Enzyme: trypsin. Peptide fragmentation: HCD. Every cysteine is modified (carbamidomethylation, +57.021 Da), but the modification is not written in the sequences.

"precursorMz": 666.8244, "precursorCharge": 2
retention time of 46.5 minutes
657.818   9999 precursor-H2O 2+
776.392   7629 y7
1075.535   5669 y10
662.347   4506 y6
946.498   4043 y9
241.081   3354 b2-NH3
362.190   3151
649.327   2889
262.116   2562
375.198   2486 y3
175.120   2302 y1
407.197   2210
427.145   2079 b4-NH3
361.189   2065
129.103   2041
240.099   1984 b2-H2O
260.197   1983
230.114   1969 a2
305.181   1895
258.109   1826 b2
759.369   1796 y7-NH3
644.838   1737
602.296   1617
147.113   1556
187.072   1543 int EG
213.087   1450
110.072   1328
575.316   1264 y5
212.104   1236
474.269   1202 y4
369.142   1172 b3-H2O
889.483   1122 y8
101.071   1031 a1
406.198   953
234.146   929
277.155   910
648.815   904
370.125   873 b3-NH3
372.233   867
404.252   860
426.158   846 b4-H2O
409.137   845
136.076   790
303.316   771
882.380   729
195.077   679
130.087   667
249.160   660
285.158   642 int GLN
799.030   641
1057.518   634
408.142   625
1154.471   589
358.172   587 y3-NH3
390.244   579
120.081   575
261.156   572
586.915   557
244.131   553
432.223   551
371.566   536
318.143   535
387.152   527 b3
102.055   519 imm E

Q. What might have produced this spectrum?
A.
1) QEEGLNSTVAER | 99%

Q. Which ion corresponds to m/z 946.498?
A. At m/z 946.498: y9, corresponding to the last 9 residues (GLNSTVAER), charge 1+.

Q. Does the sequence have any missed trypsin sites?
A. None were missed.